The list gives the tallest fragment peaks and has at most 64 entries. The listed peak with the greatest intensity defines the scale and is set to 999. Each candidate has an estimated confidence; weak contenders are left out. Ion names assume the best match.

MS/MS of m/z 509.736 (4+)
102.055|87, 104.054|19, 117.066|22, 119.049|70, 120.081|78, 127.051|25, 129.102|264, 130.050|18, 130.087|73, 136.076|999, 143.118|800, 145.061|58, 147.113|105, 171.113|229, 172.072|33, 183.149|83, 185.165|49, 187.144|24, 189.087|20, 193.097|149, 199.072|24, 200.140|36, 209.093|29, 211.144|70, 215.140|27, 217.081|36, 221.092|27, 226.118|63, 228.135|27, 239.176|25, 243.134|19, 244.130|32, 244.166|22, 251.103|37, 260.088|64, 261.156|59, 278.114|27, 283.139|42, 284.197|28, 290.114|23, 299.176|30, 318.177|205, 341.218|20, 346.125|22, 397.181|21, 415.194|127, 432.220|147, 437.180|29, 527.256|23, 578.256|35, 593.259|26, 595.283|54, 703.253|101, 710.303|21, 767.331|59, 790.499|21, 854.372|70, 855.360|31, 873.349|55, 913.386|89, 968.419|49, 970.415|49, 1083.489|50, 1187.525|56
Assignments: [(147.113, "y(1) +K"), (261.156, "y(2) +N"), (318.177, "y(3) +G"), (432.220, "y(4) +N"), (595.283, "y(5) +Y"), (710.303, "y(6) +D"), (767.331, "y(7) +G"), (854.372, "y(8) +S"), (171.113, "b(2) +GI"), (284.197, "b(3) +L"), (341.218, "b(4) +G"), (873.349, "b(8)"), (970.415, "b(9) +P"), (1083.489, "b(10) +L"), (129.102, "y(1)-H2O"), (130.087, "y(1)-NH3"), (244.130, "y(2)-NH3"), (415.194, "y(4)-NH3"), (578.256, "y(5)-NH3"), (143.118, "a(2)"), (117.066, "internal SG-CO"), (127.051, "internal SG-H2O"), (145.061, "internal SG"), (172.072, "internal NG"), (183.149, "internal PL-CO"), (193.097, "internal GY-CO"), (211.144, "internal PL"), (221.092, "internal GY"), (251.103, "internal YS"), (260.088, "internal SGD"), (278.114, "internal YN"), (102.055, "Imm-E"), (136.076, "Imm-Y")]
Assignment: GILGYSEEPLVSGDYNGNK with an aluminium ion in place of three protons (+23.958 Da); the site is not settled, 0.90
Protein: Glyceraldehyde-3-phosphate dehydrogenase 1 (gapA, P09124) | Protein positions: 271-289 | Protein's organism: Bacillus subtilis

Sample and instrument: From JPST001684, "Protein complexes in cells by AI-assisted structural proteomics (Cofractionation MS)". The sample comes from Bacillus subtilis subsp. subtilis str. 168. Cleaved with trypsin. Instrument for these spectra: Q Exactive.